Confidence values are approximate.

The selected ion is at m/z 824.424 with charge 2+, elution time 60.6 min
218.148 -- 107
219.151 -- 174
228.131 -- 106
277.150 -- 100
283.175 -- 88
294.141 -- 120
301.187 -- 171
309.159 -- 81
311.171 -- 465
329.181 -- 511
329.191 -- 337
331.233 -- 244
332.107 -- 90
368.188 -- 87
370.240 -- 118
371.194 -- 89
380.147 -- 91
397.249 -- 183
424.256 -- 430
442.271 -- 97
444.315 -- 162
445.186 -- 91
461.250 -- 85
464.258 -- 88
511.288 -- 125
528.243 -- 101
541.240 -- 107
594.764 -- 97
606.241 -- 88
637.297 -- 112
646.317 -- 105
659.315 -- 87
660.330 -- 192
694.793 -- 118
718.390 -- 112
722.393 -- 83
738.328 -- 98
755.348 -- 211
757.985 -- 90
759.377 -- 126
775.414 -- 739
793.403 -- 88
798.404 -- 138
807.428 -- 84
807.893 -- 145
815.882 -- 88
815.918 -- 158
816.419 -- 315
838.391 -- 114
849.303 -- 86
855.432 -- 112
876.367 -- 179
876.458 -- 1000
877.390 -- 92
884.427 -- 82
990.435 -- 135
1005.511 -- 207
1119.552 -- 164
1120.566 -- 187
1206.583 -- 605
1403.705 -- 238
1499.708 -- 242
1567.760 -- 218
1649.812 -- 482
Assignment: LNTLSNETGC(cam)NILAK (confidence 0.99)
Modifications: carbamidomethylation on C10
Elemental formula: C68H118N20O25S
Monoisotopic mass: 1646.8298 Da
Share of listed intensity explained: 54%
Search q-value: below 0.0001
Neutral mass: 1646.833 Da
Order taken from the database: L1-N2, C10-N11, A14-K15
Annotated peaks:
876.46: y8
775.41: y7
1206.58: y11
329.18: b3
311.17: b3-18
424.26: b4-18
331.23: y3
1403.71: y13-17
755.35: b7-17
1005.51: y9
660.33: y12^2+
301.19: a3
1119.55: y10
444.32: y4
815.92: prec-17^2+
759.38: y14-17^2+
511.29: b5-18
718.39: y6
855.43: b8-18
218.15: y2
228.13: b2
442.27: b4
445.19: int(GC(cam)NI)

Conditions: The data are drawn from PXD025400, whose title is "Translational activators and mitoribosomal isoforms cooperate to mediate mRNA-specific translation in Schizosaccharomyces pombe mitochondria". Sample organism: Schizosaccharomyces pombe 927. Conditions of this sample: material: mitochondria; extract: anti-cMyc immunoprecipitate. Proteins were cut into peptides with trypsin. The instrument used was timsTOF Pro.